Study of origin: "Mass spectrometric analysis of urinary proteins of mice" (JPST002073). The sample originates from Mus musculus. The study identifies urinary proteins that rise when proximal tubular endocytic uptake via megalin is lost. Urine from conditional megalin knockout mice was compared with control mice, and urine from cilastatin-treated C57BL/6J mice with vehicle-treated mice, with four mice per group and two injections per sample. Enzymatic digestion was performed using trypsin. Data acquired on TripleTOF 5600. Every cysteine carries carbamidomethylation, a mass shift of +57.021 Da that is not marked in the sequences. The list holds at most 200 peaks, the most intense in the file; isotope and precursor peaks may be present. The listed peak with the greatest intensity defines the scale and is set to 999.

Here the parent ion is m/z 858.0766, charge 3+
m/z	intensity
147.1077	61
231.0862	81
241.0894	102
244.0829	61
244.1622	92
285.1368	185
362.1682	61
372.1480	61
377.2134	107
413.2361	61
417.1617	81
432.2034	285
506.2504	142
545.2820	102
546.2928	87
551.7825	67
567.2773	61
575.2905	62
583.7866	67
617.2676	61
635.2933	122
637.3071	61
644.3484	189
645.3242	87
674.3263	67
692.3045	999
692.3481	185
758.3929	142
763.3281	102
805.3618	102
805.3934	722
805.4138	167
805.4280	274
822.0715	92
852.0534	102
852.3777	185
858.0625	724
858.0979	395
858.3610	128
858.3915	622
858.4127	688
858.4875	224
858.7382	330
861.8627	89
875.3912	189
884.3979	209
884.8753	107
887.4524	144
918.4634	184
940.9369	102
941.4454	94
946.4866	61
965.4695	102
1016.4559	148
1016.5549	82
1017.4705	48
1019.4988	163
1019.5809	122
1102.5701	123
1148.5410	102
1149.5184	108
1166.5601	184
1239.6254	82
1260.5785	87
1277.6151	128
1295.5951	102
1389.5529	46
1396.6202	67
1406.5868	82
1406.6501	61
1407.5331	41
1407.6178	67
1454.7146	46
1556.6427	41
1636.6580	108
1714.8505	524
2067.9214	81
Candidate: FHFIVNEECTEM[+15.9949]TLIGEETEK, 90%
Calculated mass: 2571.1509 Da
Precursor error: +22.2 ppm
Share of listed intensity explained: 53%
Source protein: Major urinary protein 21 (Mup21, Q80YX8)
Position in protein: 75-95
Organism: Mus musculus
Observed mass: 2571.208 Da
Order not fixed by the main ion series: F1-H2, E8-T10, M12-T13, E18-K21
Peaks accounted for:
- y6+, 692.3045
- prec+++, 858.0625
- y7+, 805.3934
- prec+++ iso1, 858.3915
- b3+, 432.2034
- b14++, 884.3979
- b14-H2O++, 875.3912
- b5+, 644.3484
- prec-NH3+++, 852.3777
- b2+, 285.1368
- y8+, 918.4634
- y10+, 1166.5601
- b7+, 887.4524
- y4+, 506.2504
- b6+, 758.3929
- y11-H2O+, 1277.6151
- y5+, 635.2933
- y10-NH3+, 1149.5184
- b13-H2O+, 1636.6580
- b15++, 940.9369
- y10-H2O+, 1148.5410
- b4+, 545.2820
- prec-H2O+++, 852.0534
- y11+, 1295.5951
- b15++ iso1, 941.4454
- b11+, 1406.5868
- int. GEET, 417.1617
- y10-CH4SO++, 551.7825
- y10++, 583.7866
- int. LIGE, 413.2361
- y5-H2O+, 617.2676
- b11-NH3+, 1389.5529